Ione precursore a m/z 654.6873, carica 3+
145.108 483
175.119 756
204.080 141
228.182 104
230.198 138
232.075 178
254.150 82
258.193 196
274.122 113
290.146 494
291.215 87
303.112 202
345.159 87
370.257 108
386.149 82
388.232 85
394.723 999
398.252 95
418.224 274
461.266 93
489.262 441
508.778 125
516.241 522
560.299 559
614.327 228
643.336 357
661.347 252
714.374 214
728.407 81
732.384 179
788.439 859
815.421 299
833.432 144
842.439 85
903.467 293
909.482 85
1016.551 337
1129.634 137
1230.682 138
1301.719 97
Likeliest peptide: (+144.10)-LC(+57.02)AATATILDK(+144.10)PEDR 0.99
PTMs: an iTRAQ 4-plex tag on the N-terminus, carbamidomethylation on C2 and an iTRAQ 4-plex tag on K11; Calculated mass: 1961.0495 Da; Mass error: -4.8 ppm; Share of listed intensity explained: 92%; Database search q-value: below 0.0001; Protein: D-dopachrome decarboxylase (Ddt, O35215); Protein positions: 23-37; Protein's organism: Mus musculus; Measured neutral mass: 1961.040 Da; Residues whose order the peaks leave open: P12-E13
Matched peaks: y5++ 394.723 | y5 788.439 | y1 175.119 | b4 560.299 | y4 516.241 | y2 290.146 | cleaved tag 145.108 | b3 489.262 | b5-H2O 643.336 | y7 1016.551 | b7-H2O 815.421 | y6 903.467 | b2 418.224 | b5 661.347 | internal DK(+144.10)PE 614.327 | b6-H2O 714.374 | internal C(+57.02)AA 303.112 | b1 258.193 | b6 732.384 | internal C(+57.02)A 232.075 | b7 833.432 | internal C(+57.02)A-CO 204.080 | y9 1230.682 | a1 230.198 | y8 1129.634 | y7++ 508.778 | internal K(+144.10)P 370.257 | y10 1301.719 | a3 461.266 | internal DK(+144.10) 388.232 | y12-H2O++ 728.407

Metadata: organism=Mus musculus. Experimental condition: material: sperm; itraq mix: Cmtm4 knockout and wild type. Peptides were produced with trypsin as the protease. Instrument: Q Exactive.